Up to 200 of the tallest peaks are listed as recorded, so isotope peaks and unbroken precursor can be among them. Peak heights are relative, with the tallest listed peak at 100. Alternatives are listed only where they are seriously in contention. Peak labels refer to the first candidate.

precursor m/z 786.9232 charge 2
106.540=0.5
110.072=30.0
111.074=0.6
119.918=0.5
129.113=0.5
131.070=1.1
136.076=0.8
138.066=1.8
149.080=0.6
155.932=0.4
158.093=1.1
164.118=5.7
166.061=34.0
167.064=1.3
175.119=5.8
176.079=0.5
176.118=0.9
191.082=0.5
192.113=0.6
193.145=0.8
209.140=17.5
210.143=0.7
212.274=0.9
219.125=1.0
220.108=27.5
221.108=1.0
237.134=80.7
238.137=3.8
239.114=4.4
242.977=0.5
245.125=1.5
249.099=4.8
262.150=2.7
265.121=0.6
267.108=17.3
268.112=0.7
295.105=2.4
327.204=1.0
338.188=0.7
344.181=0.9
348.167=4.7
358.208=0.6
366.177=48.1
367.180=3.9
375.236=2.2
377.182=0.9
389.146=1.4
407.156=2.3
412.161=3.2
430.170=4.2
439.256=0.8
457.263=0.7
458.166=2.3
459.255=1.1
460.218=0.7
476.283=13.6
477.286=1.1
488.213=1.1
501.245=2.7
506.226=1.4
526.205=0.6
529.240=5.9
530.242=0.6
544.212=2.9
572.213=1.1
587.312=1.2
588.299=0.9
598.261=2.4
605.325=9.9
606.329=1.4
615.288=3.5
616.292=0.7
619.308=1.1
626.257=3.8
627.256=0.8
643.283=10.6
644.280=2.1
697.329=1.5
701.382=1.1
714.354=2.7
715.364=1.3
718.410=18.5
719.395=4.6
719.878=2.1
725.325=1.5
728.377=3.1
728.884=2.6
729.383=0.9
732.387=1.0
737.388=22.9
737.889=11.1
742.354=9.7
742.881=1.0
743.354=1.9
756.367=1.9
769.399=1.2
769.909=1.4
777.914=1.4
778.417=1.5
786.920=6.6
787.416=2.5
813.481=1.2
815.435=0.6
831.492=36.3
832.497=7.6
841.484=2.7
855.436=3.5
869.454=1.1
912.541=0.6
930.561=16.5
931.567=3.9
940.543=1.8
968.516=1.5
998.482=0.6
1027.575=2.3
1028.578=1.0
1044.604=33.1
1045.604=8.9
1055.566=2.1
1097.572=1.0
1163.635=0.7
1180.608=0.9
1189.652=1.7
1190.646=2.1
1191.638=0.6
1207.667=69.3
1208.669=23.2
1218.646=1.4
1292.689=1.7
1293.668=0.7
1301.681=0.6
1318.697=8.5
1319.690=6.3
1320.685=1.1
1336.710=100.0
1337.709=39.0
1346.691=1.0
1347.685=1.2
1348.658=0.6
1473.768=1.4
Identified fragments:
imm. H: 110.072
imm. H isotope: 111.074
imm. R: 129.113
imm. Y: 136.076
y1-NH3: 158.093
y1: 175.119
a2: 209.140
a2 isotope: 210.143
b2-H2O: 219.125
b2: 237.134
b2 isotope: 238.137
int. HE-CO: 239.114
y2-NH3: 245.125
int. HE-H2O: 249.099
y2: 262.150
int. HE: 267.108
int. HE isotope: 268.112
int. NVL: 327.204
int. LET: 344.181
b3-H2O: 348.167
y3-NH3: 358.208
b3: 366.177
b3 isotope: 367.180
y3: 375.236
int. YNV: 377.182
int. EYN-H2O: 389.146
int. EYN: 407.156
int. HEY-H2O: 412.161
int. HEY: 430.170
int. LLET: 457.263
y4-NH3: 459.255
y4: 476.283
y4 isotope: 477.286
a4: 501.245
int. EYNV: 506.226
b4: 529.240
b4 isotope: 530.242
int. HEYN: 544.212
y5-H2O: 587.312
y5-NH3: 588.299
y5: 605.325
y5 isotope: 606.329
a5: 615.288
a5 isotope: 616.292
b5-NH3: 626.257
b5-NH3 isotope: 627.256
b5: 643.283
b5 isotope: 644.280
y6-NH3: 701.382
a6: 714.354
y6: 718.410
b6-NH3: 725.325
y12-H2O++: 728.377
y12-H2O++ isotope: 728.884
y12-H2O++ 2nd isotope: 729.383
y12++: 737.388
y12++ isotope: 737.889
b6: 742.354
b6 isotope: 743.354
precursor-H2O++: 777.914
precursor-H2O++ isotope: 778.417
precursor++: 786.920
precursor++ isotope: 787.416
y7-H2O: 813.481
y7: 831.492
y7 isotope: 832.497
b7: 855.436
y8: 930.561
y8 isotope: 931.567
b8: 968.516
y9-NH3: 1027.575
y9-NH3 isotope: 1028.578
y9: 1044.604
y9 isotope: 1045.604
b10-H2O: 1180.608
y10-H2O: 1189.652
y10-NH3: 1190.646
y10: 1207.667
y10 isotope: 1208.669
y11-H2O: 1318.697
y11-H2O isotope: 1319.690
y11-H2O 2nd isotope: 1320.685
y11: 1336.710
y11 isotope: 1337.709
y12: 1473.768
Peptide: VHEYNVLLETLSR
Conf.: 99%
Modifications: none
Elemental formula: C70H113N19O22
Monoisotopic mass: 1571.8308 Da
Precursor error: +0.7 ppm
Matched intensity: 86%
Protein: Alpha-2-macroglobulin receptor-associated protein (LRPAP1, P30533)
Position in protein: 183-195
Neutral mass: 1571.832 Da

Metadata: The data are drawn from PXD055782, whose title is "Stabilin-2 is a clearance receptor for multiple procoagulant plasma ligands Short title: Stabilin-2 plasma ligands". The biological source of the sample is Homo sapiens. Streptavidin bead pull-down of biotinylated proteins, on-bead DTT reduction, chloroacetamide alkylation, trypsin digestion, C18 desalting; nano-LC on 50 cm PepMap C18, 180 min gradient, Q Exactive HF data-dependent MS/MS. Recorded for this sample: material: cultured cells incubated with human plasma; treatment: human plasma and biotin (TurboID proximity labeling); extract: streptavidin pull-down of biotinylated proteins. For digestion, trypsin was used. Tandem mass spectra were obtained by HCD.